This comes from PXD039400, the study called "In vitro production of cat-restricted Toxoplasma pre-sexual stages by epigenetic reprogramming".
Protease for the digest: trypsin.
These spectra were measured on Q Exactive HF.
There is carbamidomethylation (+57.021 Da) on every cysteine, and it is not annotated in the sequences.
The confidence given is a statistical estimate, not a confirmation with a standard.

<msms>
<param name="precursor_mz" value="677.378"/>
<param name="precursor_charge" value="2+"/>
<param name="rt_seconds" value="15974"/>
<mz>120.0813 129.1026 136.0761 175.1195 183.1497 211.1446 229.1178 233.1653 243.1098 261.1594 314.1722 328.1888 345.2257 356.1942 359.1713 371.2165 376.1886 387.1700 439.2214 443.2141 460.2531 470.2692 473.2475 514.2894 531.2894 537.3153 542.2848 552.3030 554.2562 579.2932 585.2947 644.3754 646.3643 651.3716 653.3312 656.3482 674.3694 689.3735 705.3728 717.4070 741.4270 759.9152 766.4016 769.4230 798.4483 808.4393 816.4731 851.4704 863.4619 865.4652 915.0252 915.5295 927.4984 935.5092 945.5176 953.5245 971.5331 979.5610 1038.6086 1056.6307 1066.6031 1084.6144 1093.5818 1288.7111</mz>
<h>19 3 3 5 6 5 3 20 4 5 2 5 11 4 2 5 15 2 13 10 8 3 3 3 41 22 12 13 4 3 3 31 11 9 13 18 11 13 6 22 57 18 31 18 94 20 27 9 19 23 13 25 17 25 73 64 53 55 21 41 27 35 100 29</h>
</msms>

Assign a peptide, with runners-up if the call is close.
FIDLVDVLYEK
Posterior probability: 0.90

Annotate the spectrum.
- y9, 1093.5818
- y6, 766.4016
- b8, 915.5295
- y7, 865.4652
- a2, 233.1653
- Imm-F, 120.0813
- b3, 376.1886
- y4, 552.3030
- y3, 439.2214
- int. DLVD, 443.2141
- y5, 651.3716
- int. DLV, 328.1888
- b2, 261.1594
- y1-H2O, 129.1026
- Imm-Y, 136.0761
- int. VDV, 314.1722